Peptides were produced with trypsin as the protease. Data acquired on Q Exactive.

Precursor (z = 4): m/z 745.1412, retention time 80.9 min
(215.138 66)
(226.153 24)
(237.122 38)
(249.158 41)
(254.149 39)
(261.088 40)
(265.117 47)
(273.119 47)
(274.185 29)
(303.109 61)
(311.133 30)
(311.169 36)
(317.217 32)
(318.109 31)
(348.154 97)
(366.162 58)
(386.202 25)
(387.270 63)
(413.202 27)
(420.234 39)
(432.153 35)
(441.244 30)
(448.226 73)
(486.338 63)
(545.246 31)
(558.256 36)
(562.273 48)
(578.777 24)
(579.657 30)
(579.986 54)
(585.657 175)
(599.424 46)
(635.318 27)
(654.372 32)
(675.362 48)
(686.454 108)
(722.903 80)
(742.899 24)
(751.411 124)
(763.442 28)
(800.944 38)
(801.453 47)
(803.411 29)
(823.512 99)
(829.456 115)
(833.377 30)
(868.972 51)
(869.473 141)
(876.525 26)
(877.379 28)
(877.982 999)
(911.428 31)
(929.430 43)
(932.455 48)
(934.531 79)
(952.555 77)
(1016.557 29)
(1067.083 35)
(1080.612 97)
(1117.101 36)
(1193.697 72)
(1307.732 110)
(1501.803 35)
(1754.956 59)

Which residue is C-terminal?
Arginine [R].

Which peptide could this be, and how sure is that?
{"LTNGMEVTTYIPGVGHNLQEHSIVLVR": "99%"}

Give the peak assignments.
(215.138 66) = b2
(226.153 24) = ?
(237.122 38) = int TY-CO
(249.158 41) = ?
(254.149 39) = int PGV
(261.088 40) = int ME
(265.117 47) = int TY
(273.119 47) = int TNG
(274.185 29) = y2
(303.109 61) = int NGM
(311.133 30) = ?
(311.169 36) = b3-H2O
(317.217 32) = ?
(318.109 31) = int GME
(348.154 97) = int TTY-H2O
(366.162 58) = int TTY
(386.202 25) = b4
(387.270 63) = y3
(413.202 27) = ?
(420.234 39) = ?
(432.153 35) = int NGME
(441.244 30) = ?
(448.226 73) = int PGVGH
(486.338 63) = y4
(545.246 31) = ?
(558.256 36) = ?
(562.273 48) = int PGVGHN
(578.777 24) = ?
(579.657 30) = ?
(579.986 54) = ?
(585.657 175) = y16^3
(599.424 46) = y5
(635.318 27) = ?
(654.372 32) = y11^2
(675.362 48) = ?
(686.454 108) = y6
(722.903 80) = y12^2
(742.899 24) = y13-NH3^2
(751.411 124) = y13^2
(763.442 28) = ?
(800.944 38) = y14^2
(801.453 47) = ?
(803.411 29) = ?
(823.512 99) = y7
(829.456 115) = y15^2
(833.377 30) = ?
(868.972 51) = y16-H2O^2
(869.473 141) = y16-NH3^2
(876.525 26) = ?
(877.379 28) = ?
(877.982 999) = y16^2
(911.428 31) = ?
(929.430 43) = b9-H2O
(932.455 48) = ?
(934.531 79) = y17^2
(952.555 77) = y8
(1016.557 29) = ?
(1067.083 35) = ?
(1080.612 97) = y9
(1117.101 36) = y20^2
(1193.697 72) = y10
(1307.732 110) = y11
(1501.803 35) = ?
(1754.956 59) = y16

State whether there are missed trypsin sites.
There are none.

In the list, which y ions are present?
y2, y3, y4, y5, y6, y7, y8, y9, y10, y11, y12, y13, y14, y15, y16, y17 and y20.